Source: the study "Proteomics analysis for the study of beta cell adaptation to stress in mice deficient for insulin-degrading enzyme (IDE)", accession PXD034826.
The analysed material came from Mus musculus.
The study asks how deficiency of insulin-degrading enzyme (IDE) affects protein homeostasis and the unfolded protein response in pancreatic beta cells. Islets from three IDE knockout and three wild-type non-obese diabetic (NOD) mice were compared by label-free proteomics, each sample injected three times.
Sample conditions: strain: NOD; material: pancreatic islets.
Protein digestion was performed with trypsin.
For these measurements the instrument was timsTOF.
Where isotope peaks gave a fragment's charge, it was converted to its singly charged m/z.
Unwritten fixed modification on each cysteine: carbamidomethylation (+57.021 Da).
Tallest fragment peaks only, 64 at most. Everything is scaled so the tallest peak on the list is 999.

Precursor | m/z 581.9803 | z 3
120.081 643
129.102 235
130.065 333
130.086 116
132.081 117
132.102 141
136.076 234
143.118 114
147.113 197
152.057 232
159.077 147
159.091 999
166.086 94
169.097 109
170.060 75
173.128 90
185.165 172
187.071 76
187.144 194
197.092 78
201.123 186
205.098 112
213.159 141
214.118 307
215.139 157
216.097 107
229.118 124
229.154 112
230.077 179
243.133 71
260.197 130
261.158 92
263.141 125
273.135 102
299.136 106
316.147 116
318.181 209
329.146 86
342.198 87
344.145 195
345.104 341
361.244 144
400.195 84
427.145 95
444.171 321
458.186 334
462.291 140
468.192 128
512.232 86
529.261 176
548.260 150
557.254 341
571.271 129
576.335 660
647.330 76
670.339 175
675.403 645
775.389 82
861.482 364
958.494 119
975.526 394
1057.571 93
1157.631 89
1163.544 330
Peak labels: y(1) +K 147.11, y(2) +L 260.20, y(3) +T 361.24, y(4) +T 462.29, y(5) +N 576.34, y(6) +V 675.40, y(7) +W 861.48, y(8) +N 975.53, b(2) +VN 214.12, b(3) +D 329.15, b(4) +D 444.17, b(5) +I 557.25, b(6) +I 670.34, y(1)-H2O 129.10, y(1)-NH3 130.09, y(8)-NH3 958.49, y(9)-NH3 1057.57, b(2)-NH3 197.09, b(4)-NH3 427.15, a(5) 529.26, int(IV-CO) 185.17, int(TL-CO) 187.14, int(DI-CO) 201.12, int(IV) 213.16, int(TL) 215.14, int(NT) 216.10, int(DI) 229.12, int(ND) 230.08, int(DDI) 344.15, int(NDD) 345.10, int(VNW) 400.20, int(NDDI) 458.19, immonium W 159.09
Likeliest peptide: VNDDIIVNWVNTTLK - 99%
Mods: none | Molecular formula: C78H126N20O25 | Calculated mass: 1742.9203 Da | Cleavages seen: 13 of 14 | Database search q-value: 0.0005 | Protein: Plastin-2 (Lcp1, Q61233) | Taxon: Mus musculus | Neutral mass: 1742.919 Da | Stretches of unproven order: V1-N2